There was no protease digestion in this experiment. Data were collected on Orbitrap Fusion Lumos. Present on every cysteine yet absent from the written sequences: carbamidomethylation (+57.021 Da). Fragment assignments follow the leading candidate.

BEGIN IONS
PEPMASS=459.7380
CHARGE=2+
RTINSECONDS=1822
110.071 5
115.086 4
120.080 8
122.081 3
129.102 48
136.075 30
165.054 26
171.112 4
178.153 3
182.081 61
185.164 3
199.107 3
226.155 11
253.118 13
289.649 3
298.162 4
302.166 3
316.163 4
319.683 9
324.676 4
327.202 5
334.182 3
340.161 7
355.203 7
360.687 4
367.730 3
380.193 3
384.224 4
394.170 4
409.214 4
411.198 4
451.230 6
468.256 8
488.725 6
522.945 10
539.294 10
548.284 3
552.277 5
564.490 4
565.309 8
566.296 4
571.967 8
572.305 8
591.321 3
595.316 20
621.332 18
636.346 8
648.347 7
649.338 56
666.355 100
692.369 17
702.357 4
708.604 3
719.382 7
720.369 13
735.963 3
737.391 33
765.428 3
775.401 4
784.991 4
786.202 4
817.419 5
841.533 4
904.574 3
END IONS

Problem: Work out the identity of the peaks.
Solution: {"182.081": "y1+ +Y", "253.118": "y2+ +A", "720.369": "y7+", "360.687": "y7++", "817.419": "y8+ +P", "409.214": "y8++", "199.107": "b2+ +TP", "327.202": "b3+ +K", "384.224": "b4+ +G", "595.316": "b6+ +PN", "298.162": "b6++", "666.355": "b7+ +A", "737.391": "b8+ +A", "289.649": "b6-NH3++", "648.347": "b7-H2O+", "324.676": "b7-H2O++", "719.382": "b8-H2O+", "171.112": "a2+", "226.155": "internal PK", "340.161": "internal GPNA", "565.309": "internal PKGPNA", "136.075": "Imm-Y"}

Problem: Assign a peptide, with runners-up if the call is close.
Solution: {"TPKGPNAAY": "almost certain"}

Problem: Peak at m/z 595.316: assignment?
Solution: That's b6+ at m/z 595.316, in other words the first 6 residues (TPKGPN), charge 1+.

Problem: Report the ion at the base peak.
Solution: m/z 666.355, ion b7+, the first 7 residues (TPKGPNA), charge 1+.

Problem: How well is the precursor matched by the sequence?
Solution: We calculate m/z 459.7376, so the error is +0.8 ppm.